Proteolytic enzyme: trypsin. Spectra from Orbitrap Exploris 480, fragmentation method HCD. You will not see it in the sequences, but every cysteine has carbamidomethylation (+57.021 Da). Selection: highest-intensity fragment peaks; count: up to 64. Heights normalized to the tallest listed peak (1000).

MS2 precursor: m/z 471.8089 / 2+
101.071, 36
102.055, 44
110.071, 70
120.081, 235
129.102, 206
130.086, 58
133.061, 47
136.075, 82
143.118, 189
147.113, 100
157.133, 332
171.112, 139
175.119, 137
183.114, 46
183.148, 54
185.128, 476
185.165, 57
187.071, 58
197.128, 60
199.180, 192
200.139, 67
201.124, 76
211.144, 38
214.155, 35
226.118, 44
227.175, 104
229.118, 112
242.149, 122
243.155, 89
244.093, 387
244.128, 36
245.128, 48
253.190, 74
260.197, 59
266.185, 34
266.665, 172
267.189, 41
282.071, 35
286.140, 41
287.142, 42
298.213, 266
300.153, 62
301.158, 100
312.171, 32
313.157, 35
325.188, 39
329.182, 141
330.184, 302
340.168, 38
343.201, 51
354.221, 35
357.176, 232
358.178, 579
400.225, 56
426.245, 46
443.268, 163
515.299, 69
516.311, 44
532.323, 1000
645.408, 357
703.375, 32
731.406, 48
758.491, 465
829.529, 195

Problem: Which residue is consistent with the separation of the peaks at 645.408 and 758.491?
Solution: A difference of 113.083 is observed; it matches leucine or isoleucine (L/I), residue mass 113.084.

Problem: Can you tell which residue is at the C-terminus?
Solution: R, arginine.

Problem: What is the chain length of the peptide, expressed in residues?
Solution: The peptide has 8 residues.

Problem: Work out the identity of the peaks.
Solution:
ion	m/z
y1 +R	175.119
y4 +PFI	532.323
y4++	266.665
y5 +I	645.408
y6 +I	758.491
y7 +A	829.529
b2 +LA	185.128
b3 +I	298.213
y4-NH3	515.299
a2	157.133
internal IP-CO	183.148
internal II-CO	199.180
internal IP	211.144
internal II	227.175
internal PF	245.128
F immonium	120.081

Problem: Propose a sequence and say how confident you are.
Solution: LAIIPFIR (prob. 99%)

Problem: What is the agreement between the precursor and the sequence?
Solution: The error is -3.2 ppm, given a calculated m/z of 471.8104.

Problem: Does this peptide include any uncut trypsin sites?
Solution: Missed cleavages: none.

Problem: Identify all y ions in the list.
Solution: y1, y4, y5, y6 and y7.

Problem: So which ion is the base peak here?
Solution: For m/z 532.323, the assignment is y4: the last 4 residues (PFIR), charge 1+.